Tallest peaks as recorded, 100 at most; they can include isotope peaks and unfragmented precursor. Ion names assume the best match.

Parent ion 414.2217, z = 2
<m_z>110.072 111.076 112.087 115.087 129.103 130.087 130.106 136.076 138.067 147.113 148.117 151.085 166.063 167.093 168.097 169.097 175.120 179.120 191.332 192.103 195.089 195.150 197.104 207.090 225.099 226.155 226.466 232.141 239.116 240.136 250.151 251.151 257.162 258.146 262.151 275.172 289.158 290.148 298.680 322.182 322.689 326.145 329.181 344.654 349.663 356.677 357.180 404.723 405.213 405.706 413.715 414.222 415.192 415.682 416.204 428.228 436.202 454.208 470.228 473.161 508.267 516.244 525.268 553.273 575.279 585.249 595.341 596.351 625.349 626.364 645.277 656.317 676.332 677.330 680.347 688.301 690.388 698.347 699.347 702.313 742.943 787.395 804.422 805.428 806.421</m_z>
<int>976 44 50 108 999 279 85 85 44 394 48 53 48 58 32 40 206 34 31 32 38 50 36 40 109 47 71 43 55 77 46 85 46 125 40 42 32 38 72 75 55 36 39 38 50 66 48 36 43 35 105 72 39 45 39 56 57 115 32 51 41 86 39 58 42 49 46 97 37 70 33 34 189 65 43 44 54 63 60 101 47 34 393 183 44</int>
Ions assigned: 147.113 y1 +K, 275.172 y2 +Q, 690.388 y6, 225.099 b2 +HS, 326.145 b3 +T, 454.208 b4 +Q, 553.273 b5 +V, 129.103 y1-H2O, 130.087 y1-NH3, 257.162 y2-H2O, 258.146 y2-NH3, 207.090 b2-H2O, 436.202 b4-H2O, 197.104 a2, 405.213 prec-H2O++, 405.706 prec-NH3++, 414.222 prec++, 329.181 int TQV, 110.072 immonium H, 111.076 immonium H 13C, 130.106 y1-H2O 13C, 148.117 y1 13C
Top hit: HSTQVQK
Probability: 99%
Modified residues: none | Calculated monoisotopic mass: 826.4297 Da | Precursor mass error: -1.0 ppm | Intensity explained: 48% | Bond coverage: 6 of 6 | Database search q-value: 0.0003 | Neutral mass: 826.429 Da | Order not shown by the fragments: none

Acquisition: The enzyme used for digestion was trypsin. Ions fragmented via HCD.